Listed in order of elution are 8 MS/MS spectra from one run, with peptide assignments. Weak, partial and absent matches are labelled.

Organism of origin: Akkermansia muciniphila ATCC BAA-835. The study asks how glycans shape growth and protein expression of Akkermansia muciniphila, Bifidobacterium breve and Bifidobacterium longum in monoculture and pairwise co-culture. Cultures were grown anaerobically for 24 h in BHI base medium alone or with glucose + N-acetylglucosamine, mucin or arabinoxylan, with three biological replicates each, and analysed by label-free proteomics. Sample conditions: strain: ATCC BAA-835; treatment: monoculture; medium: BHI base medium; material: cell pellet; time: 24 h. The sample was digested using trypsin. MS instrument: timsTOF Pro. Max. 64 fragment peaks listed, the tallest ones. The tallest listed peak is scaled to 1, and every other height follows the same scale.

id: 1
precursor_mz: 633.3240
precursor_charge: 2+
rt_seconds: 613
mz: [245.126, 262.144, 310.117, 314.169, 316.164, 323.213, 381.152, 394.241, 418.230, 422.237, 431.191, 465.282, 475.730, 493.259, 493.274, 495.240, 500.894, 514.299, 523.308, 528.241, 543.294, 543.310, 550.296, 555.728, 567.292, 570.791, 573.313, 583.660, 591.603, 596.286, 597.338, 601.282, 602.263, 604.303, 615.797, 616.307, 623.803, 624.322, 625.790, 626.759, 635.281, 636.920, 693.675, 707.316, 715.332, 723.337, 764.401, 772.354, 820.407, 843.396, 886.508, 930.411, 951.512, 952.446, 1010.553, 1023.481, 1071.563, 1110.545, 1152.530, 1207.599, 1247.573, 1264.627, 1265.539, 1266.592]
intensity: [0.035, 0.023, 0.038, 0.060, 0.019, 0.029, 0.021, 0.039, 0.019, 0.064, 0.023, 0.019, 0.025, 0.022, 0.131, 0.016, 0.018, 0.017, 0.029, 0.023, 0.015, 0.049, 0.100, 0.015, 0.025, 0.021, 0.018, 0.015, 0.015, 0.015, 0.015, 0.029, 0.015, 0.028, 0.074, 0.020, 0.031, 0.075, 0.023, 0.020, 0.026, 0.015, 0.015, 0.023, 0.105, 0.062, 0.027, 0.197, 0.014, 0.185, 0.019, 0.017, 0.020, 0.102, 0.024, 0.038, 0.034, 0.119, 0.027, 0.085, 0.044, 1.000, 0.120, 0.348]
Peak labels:
262.144  y2+
543.310  y5+
1071.563  y10+
310.117  b3+
381.152  b4+
723.337  b7+
820.407  b8+
624.322  precursor-H2O++
Assignment: GHDATLQPAIDK
Estimated confidence: about even, 40%
Runners-up: none of these [about even, 60%]

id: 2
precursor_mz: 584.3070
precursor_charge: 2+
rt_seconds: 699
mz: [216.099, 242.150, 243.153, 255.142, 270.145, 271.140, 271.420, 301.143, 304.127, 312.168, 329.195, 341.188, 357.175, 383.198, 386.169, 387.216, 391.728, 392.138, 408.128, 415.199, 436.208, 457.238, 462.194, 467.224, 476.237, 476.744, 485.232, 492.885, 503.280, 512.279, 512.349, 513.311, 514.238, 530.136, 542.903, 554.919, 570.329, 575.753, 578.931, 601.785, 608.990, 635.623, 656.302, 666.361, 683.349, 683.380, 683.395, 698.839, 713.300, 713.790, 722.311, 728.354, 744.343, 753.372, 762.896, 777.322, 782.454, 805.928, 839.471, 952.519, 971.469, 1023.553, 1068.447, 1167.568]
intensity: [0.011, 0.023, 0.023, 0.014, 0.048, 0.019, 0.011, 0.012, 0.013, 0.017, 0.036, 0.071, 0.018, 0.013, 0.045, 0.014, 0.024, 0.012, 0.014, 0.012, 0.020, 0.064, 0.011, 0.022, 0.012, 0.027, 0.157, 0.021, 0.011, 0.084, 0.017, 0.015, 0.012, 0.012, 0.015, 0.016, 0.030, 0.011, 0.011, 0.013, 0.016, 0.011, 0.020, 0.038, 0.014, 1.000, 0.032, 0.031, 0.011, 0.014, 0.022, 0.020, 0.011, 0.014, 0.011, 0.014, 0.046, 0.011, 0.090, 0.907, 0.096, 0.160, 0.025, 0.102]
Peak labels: none made
Assignment: unidentified

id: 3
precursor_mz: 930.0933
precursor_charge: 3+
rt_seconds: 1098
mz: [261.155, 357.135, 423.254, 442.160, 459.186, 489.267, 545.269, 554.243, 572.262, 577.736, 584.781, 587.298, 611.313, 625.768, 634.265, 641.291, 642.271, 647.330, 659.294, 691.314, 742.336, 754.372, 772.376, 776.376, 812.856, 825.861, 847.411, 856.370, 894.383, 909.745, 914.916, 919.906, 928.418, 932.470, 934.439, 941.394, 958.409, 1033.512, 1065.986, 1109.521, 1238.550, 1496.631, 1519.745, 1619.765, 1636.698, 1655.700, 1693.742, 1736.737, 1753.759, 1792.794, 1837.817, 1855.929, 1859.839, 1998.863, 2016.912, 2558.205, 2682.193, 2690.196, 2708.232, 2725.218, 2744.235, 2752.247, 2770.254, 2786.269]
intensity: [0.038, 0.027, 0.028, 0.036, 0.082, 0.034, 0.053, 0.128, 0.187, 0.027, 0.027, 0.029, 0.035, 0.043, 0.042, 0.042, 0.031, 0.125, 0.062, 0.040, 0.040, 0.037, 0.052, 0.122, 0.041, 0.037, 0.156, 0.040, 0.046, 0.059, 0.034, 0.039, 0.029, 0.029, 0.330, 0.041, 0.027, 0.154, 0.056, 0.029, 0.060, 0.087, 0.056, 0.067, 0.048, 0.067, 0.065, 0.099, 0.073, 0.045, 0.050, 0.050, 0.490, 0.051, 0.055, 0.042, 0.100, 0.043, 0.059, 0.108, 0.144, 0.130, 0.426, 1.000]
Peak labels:
261.155  y2+
489.267  y4+
647.330  y6+
776.376  y7+
847.411  y8+
934.439  y9+
1033.512  y10+
2016.912  y20+
2558.205  y26+
459.186  b5+
572.262  b6+
659.294  b7+
772.376  b8+
1496.631  b15+
1998.863  y20-H2O+
442.160  b5-NH3+
641.291  b7-H2O+
642.271  b7-NH3+
754.372  b8-H2O+
1636.698  b17-H2O+
1837.817  b19-NH3+
Assignment: TEGGNISLGDNSVLDGTTVSAESADLNK and an aluminium ion in place of three protons (+23.958 Da), position not fixed by the fragments
Estimated confidence: about even, 40%
Runners-up: none of these [about even, 60%]

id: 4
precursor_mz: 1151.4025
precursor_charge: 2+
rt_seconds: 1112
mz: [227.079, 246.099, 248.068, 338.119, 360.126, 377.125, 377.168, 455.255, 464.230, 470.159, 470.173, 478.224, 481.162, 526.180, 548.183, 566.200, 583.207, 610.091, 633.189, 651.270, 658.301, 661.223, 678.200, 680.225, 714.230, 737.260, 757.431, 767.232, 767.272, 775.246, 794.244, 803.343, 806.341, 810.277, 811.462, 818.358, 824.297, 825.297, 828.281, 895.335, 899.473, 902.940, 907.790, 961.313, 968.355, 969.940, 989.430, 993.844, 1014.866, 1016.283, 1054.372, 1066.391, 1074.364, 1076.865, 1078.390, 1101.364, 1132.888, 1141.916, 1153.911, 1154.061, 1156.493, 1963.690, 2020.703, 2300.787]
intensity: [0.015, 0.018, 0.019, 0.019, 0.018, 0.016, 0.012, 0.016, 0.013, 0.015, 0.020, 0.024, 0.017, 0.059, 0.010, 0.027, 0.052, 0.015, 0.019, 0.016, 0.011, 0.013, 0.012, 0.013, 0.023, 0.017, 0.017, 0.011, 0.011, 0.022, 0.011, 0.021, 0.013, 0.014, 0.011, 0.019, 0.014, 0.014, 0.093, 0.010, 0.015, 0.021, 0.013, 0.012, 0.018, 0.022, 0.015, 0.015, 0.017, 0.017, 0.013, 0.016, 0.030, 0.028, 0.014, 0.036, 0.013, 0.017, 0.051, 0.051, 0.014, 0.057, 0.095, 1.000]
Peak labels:
338.119  y3+
526.180  y5+
583.207  y6+
828.281  y9+
767.272  b7+
824.297  b8+
895.335  b9+
737.260  b15++
1963.690  b21+
2020.703  b22+
2300.787  precursor+
825.297  b8+ 13C
Assignment: KSC[Carbamidomethyl]SC[Carbamidomethyl]GSGASDMGGMGGMGGMGMM via the M+1 peak
Estimated confidence: highly likely, 90%

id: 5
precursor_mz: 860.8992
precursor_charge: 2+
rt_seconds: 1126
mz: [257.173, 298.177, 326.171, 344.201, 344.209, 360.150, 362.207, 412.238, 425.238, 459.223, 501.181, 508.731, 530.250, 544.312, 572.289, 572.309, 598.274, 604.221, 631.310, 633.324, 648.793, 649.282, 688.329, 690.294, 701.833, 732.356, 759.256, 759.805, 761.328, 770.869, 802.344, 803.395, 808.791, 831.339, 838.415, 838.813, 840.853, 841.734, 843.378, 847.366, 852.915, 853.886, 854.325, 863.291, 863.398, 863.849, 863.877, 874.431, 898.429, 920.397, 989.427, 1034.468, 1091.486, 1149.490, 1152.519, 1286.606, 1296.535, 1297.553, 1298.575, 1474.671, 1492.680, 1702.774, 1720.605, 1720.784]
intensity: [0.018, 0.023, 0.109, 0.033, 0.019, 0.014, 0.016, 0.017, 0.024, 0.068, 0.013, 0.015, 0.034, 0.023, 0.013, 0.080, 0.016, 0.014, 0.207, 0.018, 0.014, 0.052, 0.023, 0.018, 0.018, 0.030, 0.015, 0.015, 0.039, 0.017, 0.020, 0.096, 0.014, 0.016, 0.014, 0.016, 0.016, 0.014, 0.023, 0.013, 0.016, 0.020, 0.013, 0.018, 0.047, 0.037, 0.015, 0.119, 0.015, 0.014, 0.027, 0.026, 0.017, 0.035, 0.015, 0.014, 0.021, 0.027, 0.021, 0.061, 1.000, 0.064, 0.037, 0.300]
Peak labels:
631.310  y6+
732.356  y7+
803.395  y8+
874.431  y9+
1034.468  y10+
1149.490  y11+
648.793  y12++
1492.680  y14+
326.171  b3+
425.238  b4+
572.309  b5+
847.366  b7+
989.427  b9+
508.731  y10-H2O++
1474.671  y14-H2O+
298.177  a3+
544.312  a5+
1720.784  precursor+
459.223  int PVFD
690.294  int PVFDC[Carbamidomethyl]A
Assignment: DLPVFDC[Carbamidomethyl]AATNGN[Deamidated]GIR
Estimated confidence: about even, 50%
Runners-up: DLPVFDC[Carbamidomethyl]AATN[Deamidated]GNGIR [about even, 45%]
Localization is not certain.

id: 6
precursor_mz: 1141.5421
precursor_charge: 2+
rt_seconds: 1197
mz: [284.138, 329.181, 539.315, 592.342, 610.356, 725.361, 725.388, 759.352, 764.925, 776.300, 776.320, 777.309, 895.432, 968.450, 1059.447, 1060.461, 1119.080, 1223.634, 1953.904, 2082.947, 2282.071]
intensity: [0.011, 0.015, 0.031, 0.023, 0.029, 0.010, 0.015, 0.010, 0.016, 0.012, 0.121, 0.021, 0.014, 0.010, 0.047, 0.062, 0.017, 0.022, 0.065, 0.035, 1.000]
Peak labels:
776.320  y6+
1059.447  y8+
1953.904  y17+
329.181  b4+
539.315  b6+
610.356  b7+
725.388  b8+
1223.634  b13+
968.450  y17-H2O++
592.342  b7-H2O+
2282.071  precursor+
Assignment: TVGAPLADGQVDVPWPC[Carbamidomethyl]NEEK
Estimated confidence: highly likely, 90%

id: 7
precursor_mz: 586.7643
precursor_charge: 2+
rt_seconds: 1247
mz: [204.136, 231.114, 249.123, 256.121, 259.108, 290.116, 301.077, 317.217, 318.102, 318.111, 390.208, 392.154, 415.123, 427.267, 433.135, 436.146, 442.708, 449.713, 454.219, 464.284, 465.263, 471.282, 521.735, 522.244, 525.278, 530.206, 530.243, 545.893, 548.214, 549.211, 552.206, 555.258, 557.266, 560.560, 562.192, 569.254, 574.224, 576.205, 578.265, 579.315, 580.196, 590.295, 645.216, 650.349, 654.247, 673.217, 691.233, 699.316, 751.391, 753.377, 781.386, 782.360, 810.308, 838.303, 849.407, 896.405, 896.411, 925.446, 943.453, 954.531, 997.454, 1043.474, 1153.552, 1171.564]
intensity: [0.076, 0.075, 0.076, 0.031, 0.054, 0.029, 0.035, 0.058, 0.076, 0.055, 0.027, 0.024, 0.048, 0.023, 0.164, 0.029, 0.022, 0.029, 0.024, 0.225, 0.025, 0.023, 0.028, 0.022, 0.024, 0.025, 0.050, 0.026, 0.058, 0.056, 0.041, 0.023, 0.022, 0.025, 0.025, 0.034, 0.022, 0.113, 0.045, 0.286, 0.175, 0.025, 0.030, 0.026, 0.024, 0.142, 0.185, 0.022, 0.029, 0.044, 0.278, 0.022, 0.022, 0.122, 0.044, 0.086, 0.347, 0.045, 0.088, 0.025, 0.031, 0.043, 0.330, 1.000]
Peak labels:
204.136  y2+
317.217  y3+
464.284  y4+
579.315  y5+
781.386  y6+
896.411  y7+
1043.474  y8+
522.244  y8++
259.108  b2-H2O+
576.205  b4-H2O+
691.233  b5-H2O+
838.303  b6-H2O+
249.123  a2+
433.135  int DW[Oxidation]D
Assignment: EFDW[Oxidation]DFIGK
Estimated confidence: highly likely, 90%

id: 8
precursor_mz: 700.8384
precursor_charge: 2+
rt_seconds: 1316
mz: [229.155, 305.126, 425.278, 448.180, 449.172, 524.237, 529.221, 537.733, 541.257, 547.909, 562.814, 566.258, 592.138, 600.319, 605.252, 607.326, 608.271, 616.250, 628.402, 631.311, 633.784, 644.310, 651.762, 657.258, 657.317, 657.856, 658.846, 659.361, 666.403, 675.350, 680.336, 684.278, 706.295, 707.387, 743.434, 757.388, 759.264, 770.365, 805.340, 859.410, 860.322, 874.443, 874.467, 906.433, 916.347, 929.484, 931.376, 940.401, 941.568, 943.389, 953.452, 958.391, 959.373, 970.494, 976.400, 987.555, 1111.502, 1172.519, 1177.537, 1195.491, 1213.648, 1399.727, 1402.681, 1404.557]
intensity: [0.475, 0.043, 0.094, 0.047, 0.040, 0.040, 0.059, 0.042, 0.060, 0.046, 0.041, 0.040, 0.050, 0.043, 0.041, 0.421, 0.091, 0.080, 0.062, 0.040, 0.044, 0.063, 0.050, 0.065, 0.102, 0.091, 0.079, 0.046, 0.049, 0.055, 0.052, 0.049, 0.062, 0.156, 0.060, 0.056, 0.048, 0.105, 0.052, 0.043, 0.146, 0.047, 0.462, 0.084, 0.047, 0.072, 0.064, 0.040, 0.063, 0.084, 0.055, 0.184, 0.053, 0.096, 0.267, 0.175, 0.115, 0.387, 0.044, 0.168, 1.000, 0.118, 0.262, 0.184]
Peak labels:
229.155  y2+
425.278  y4+
529.221  b5+
616.250  b6+
976.400  b9+
1172.519  b11+
759.264  b7-NH3+
860.322  b8-NH3+
958.391  b9-H2O+
959.373  b9-NH3+
448.180  int SC[Carbamidomethyl]TV
Assignment: EGNDLSC[Carbamidomethyl]TVPVPL
Estimated confidence: more likely than not, 65%
Runners-up: none of these [less likely, 35%]